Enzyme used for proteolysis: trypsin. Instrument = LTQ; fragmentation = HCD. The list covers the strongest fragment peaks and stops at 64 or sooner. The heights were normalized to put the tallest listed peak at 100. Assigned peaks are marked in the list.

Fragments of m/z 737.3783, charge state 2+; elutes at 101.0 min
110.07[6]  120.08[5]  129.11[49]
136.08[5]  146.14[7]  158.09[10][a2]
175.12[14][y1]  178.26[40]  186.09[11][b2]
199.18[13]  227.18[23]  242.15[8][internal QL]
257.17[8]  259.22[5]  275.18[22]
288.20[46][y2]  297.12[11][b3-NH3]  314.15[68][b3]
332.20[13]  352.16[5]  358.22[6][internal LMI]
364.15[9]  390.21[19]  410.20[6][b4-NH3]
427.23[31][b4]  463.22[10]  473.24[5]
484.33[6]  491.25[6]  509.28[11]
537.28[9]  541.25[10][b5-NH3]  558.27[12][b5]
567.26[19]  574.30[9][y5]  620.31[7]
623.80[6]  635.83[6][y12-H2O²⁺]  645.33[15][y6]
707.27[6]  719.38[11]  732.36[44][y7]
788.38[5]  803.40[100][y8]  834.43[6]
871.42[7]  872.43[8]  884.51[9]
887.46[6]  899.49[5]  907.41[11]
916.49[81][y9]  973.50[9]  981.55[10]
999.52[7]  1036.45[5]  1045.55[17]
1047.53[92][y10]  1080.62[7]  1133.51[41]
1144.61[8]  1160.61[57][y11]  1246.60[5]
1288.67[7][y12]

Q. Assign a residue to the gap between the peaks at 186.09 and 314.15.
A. The interval measures 128.06 and matches glutamine (Q), residue mass 128.06.

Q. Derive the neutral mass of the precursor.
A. Taking the proton mass 1.00728 off the m/z and then multiplying by 2 gives 1472.742 Da.

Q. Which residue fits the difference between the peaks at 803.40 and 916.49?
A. That is a gap of 113.09, so it matches leucine or isoleucine (L/I) (residue mass 113.08).

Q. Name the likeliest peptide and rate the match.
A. NAQLMIASANGDLR 99%